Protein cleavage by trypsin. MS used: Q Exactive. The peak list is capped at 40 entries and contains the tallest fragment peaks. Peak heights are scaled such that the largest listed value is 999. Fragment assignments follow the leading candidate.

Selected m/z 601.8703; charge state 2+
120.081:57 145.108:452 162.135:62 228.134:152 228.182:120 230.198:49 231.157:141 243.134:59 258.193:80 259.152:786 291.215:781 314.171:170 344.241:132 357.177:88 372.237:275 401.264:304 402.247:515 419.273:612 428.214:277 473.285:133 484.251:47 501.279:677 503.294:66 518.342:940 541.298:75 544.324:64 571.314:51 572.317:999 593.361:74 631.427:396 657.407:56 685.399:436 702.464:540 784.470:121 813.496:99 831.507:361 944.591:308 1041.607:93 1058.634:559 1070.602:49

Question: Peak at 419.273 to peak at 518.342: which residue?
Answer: The observed gap, 99.069, agrees with the residue mass of valine (V), 99.068.

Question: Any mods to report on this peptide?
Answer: Yes, specifically an iTRAQ 4-plex tag on the N-terminus and an iTRAQ 4-plex tag on K8.

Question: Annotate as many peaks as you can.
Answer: y1 +K[+144.1021] 291.215, y2 +Q 419.273, y3 +V 518.342, y4 +I 631.427, y5 +A 702.464, y6 +E 831.507, y7 +L 944.591, b1 +[+144.1021]-N 259.152, b2 +L 372.237, b3 +E 501.279, b4 +A 572.317, b5 +I 685.399, b6 +V 784.470, y2-H2O 401.264, y2-NH3 402.247, y6-H2O 813.496, b3-NH3 484.251, a1 231.157, a2 344.241, a3 473.285, a4 544.324, a5 657.407, parent-NH3++ 593.361, internal VQ 228.134, internal LE 243.134, internal LEA 314.171, cleaved tag 145.108

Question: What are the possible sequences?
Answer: [+144.1021]-NLEAIVQK[+144.1021]
Match confidence: high

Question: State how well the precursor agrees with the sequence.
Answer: The error is -1.1 ppm, given a calculated m/z of 601.8710.

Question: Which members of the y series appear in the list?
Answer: y1, y2, y3, y4, y5, y6 and y7.

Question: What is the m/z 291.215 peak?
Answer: Peak at m/z 291.215, assigned y1: the last residue (K), charge 1+.